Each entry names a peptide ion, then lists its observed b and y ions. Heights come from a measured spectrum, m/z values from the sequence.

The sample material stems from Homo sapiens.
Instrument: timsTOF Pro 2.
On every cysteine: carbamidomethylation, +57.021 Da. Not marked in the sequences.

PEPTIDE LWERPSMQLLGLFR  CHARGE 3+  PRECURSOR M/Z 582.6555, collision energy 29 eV
(300.171, 0.18) [b2+]|(322.187, 0.41) [y2+]|(385.203, 0.34) [b6++]|(435.271, 0.19) [y3+]|(492.293, 1.00) [y4+]|(514.753, 0.33) [b8++]|(571.295, 0.46) [b9++]|(585.314, 0.15) [b4+]|
(605.377, 0.17) [y5+]|(659.377, 0.24) [y11++]|(718.461, 0.46) [y6+]|(723.898, 0.55) [y12++]|(769.399, 0.19) [b6+]|(816.938, 0.08) [y13++]|(900.440, 0.09) [b7+]|(1028.498, 0.07) [b8+]|
(1141.582, 0.15) [b9+]

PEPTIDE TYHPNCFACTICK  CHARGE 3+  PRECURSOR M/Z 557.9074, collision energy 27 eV
(307.140, 0.35) [b5++]|(307.143, 0.49) [y2+]|(402.177, 0.61) [b3+]|(499.230, 0.32) [b4+]|(521.275, 0.71) [y4+]|(613.273, 0.90) [b5+]|(626.747, 0.85) [b10++]|(681.306, 0.83) [y5+]|
(752.343, 1.00) [y6+]|(773.304, 0.58) [b6+]|(991.409, 0.15) [b8+]|(1151.440, 0.96) [b9+]

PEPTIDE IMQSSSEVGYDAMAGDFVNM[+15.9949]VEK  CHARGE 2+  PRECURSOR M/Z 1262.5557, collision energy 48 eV
(276.155, 0.60) [y2+]|(522.259, 0.67) [y4+]|(634.286, 0.67) [b6+]|(636.302, 0.40) [y5+]|(735.371, 0.37) [y6+]|(763.329, 0.18) [b7+]|(862.398, 0.57) [b8+]|(882.439, 1.00) [y7+]|
(919.419, 0.58) [b9+]|(1054.487, 0.18) [y9+]|(1125.525, 0.37) [y10+]|(1256.565, 0.38) [y11+]|(1327.602, 0.17) [y12+]|(1442.629, 0.17) [y13+]|(1605.692, 0.23) [y14+]|(1662.714, 0.35) [y15+]

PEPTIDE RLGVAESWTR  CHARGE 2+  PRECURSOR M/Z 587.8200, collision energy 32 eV
(426.282, 0.29) [b4+]|(497.319, 0.40) [b5+]|(549.278, 1.00) [y4+]|(626.362, 0.20) [b6+]|(678.321, 0.67) [y5+]|(713.394, 0.17) [b7+]|(899.473, 0.63) [b8+]|(905.448, 0.66) [y8+]|
(1000.521, 0.14) [b9+]

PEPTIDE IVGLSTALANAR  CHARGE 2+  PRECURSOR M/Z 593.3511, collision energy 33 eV
(270.181, 0.30) [b3+]|(431.236, 0.49) [y4+]|(470.297, 0.13) [b5+]|(544.320, 0.24) [y5+]|(615.357, 1.00) [y6+]|(716.405, 0.39) [y7+]|(803.437, 0.93) [y8+]|(916.521, 0.40) [y9+]|
(973.543, 0.24) [y10+]|(1072.611, 0.59) [y11+]

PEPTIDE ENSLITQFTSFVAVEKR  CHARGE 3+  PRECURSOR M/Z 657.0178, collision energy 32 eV
(303.214, 0.81) [y2+]|(432.257, 0.19) [y3+]|(444.209, 1.00) [b4+]|(531.325, 0.42) [y4+]|(557.293, 0.25) [b5+]|(592.327, 0.81) [y10++]|(602.362, 0.46) [y5+]|(656.356, 0.17) [y11++]|
(701.430, 0.42) [y6+]|(706.880, 0.19) [y12++]|(763.422, 0.41) [y13++]|(848.499, 0.41) [y7+]|(863.480, 0.20) [y15++]|(935.531, 0.44) [y8+]|(1036.579, 0.39) [y9+]|(1183.647, 0.76) [y10+]|
(1311.706, 0.19) [y11+]

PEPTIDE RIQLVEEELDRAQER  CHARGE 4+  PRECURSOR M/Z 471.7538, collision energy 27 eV
(304.162, 1.00) [y2+]|(330.183, 0.93) [y5++]|(398.251, 0.11) [b3+]|(444.238, 0.45) [y7++]|(508.760, 0.28) [y8++]|(511.335, 0.62) [b4+]|(610.404, 0.38) [b5+]|(637.802, 0.62) [y10++]

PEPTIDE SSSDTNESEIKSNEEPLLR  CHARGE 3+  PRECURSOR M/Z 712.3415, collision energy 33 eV
(498.340, 0.56) [y4+]|(543.301, 0.45) [y9++]|(599.843, 0.32) [y10++]|(627.382, 0.44) [y5+]|(664.364, 0.44) [y11++]|(707.880, 1.00) [y12++]|(756.425, 0.46) [y6+]|(772.402, 0.53) [y13++]|
(829.423, 0.39) [y14++]|(870.468, 0.23) [y7+]|(879.947, 0.59) [y15++]|(937.461, 0.61) [y16++]|(957.500, 0.25) [y8+]|(980.953, 0.19) [b18++]|(980.977, 0.51) [y17++]|(1085.595, 0.10) [y9+]

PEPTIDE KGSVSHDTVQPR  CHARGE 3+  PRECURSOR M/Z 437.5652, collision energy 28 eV
(272.172, 0.23) [y2+]|(356.175, 0.35) [b7++]|(400.230, 0.40) [y3+]|(426.720, 1.00) [y7++]|(459.256, 0.46) [b5+]|(470.236, 0.86) [y8++]|(499.299, 0.32) [y4+]|(563.286, 0.25) [y10++]|
(591.797, 0.37) [y11++]|(600.346, 0.62) [y5+]|(715.373, 0.82) [y6+]|(812.390, 0.13) [b8+]|(852.432, 0.27) [y7+]|(939.464, 0.61) [y8+]|(1038.533, 0.07) [y9+]

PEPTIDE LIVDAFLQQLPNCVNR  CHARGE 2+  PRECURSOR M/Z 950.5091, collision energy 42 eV
(289.162, 0.11) [y2+]|(326.244, 0.38) [b3+]|(388.230, 0.45) [y3+]|(441.271, 0.24) [b4+]|(512.308, 0.20) [b5+]|(548.261, 0.23) [y4+]|(659.376, 0.28) [b6+]|(662.304, 0.27) [y5+]|
(759.357, 1.00) [y6+]|(772.460, 0.24) [b7+]|(872.441, 0.17) [y7+]|(900.519, 0.05) [b8+]|(1000.499, 0.44) [y8+]|(1028.578, 0.15) [b9+]|(1128.558, 0.26) [y9+]|(1141.662, 0.33) [b10+]|
(1241.642, 0.13) [y10+]|(1388.710, 0.10) [y11+]|(1459.747, 0.06) [y12+]|(1512.788, 0.06) [b13+]|(1574.774, 0.11) [y13+]|(1673.843, 0.10) [y14+]